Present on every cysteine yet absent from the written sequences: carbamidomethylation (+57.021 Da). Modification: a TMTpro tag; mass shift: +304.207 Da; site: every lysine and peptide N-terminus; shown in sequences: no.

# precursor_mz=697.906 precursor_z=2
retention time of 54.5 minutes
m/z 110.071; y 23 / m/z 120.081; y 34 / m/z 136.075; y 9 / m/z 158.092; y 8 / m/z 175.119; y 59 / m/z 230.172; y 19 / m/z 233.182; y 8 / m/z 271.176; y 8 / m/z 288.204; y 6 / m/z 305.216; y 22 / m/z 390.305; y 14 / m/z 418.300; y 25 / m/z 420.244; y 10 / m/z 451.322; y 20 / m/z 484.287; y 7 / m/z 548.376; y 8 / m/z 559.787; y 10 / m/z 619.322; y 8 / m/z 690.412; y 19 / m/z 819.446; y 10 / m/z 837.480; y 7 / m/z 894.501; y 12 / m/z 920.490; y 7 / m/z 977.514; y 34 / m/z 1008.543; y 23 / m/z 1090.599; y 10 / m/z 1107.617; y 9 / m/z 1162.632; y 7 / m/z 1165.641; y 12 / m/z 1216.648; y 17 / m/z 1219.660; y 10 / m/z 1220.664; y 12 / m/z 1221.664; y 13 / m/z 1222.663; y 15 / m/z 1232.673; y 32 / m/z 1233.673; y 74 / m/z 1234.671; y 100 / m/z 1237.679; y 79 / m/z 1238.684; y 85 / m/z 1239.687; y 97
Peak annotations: y1 (175.119); y2 (288.204); y8 (819.446); y9 (920.490); y10 (977.514); b1 (418.300); b5 (690.412); b6 (837.480); b7 (894.501); b8 (1008.543); b9 (1107.617); y1-NH3 (158.092); y2-NH3 (271.176); y4-NH3 (484.287); b9-NH3 (1090.599); a1 (390.305); a3 (548.376); F immonium (120.081); intact tag (305.216)
Candidate: LGTGGFGNVIR
Confidence in the match: 0.99
Intensity explained: 33% | Bonds covered: 9 of 10 | Observed mass: 1393.797 Da

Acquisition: The specimen is from Homo sapiens. Sample details: material: cells. Proteins were cut into peptides with trypsin. Note that fragmentation was by HCD.